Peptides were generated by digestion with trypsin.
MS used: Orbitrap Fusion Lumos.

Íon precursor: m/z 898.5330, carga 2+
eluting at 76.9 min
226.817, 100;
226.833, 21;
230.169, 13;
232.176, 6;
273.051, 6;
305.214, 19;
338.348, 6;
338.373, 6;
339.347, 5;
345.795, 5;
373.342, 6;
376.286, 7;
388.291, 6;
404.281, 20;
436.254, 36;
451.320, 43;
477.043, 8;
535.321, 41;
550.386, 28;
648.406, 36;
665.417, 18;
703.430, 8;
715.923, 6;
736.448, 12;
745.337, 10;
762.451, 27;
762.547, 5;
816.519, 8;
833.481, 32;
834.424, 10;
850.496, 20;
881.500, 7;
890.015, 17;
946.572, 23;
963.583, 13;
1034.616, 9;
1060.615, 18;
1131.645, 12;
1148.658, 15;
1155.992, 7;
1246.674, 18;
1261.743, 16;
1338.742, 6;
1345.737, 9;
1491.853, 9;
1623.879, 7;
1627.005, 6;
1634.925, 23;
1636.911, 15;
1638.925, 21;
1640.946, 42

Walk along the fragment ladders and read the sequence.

The 2+ precursor at m/z 898.5330 corresponds to a neutral mass of 1795.051 Da.

The y-ion series, read from the C-terminus, with a start of 19.018 (water plus a proton):
y1 451.320: +432.302 = K(+304.21)
y2 550.386: +99.066 = V
y3 665.417: +115.031 = maybe D
y4 736.448: +71.031 = A
y5 850.496: +114.048 = N
y6 963.583: +113.087 = L/I
y7 1034.616: +71.033 = A
y8 1148.658: +114.042 = N
y9 1261.743: +113.085 = L/I
Between the last y ion and the whole peptide (MH+): 534.32 = a mass that would fit E + T, or M + V, after taking off the terminal +304.21

From a start of one proton (1.007), the b ions read from the N-terminal end:
b1 436.254: +435.247 = M with the terminal +304.21
b2 535.321: +99.067 = V
b3 648.406: +113.085 = L/I
b4 762.451: +114.045 = N
b5 833.481: +71.030 = A
b6 946.572: +113.091 = L/I
b7 1060.615: +114.043 = N
b8 1131.645: +71.030 = A
b9 1246.674: +115.029 = maybe D
b10 1345.737: +99.063 = V
From the final b ion to the full peptide (MH+, water subtracted): 432.31 = K(+304.21)

Sequence with mass gaps: (tmtpro)-MVLNALNA[gap 115.029]VK(tmtpro). Leu and Ile weigh the same, so both are written L.

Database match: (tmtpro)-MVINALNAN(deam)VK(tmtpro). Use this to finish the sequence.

115.029: N(deam), 115.027 by calculation
Total: 1795.052 Da calculated, 1795.051 Da from the precursor.

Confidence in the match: 0.99
Annotation: y1 at 451.320; y2 at 550.386; y3 at 665.417; y4 at 736.448; y5 at 850.496; y6 at 963.583; y7 at 1034.616; y8 at 1148.658; y9 at 1261.743; b1 at 436.254; b2 at 535.321; b3 at 648.406; b4 at 762.451; b5 at 833.481; b6 at 946.572; b7 at 1060.615; b8 at 1131.645; b9 at 1246.674; b10 at 1345.737; p-NH3++ at 890.015; whole tag at 305.214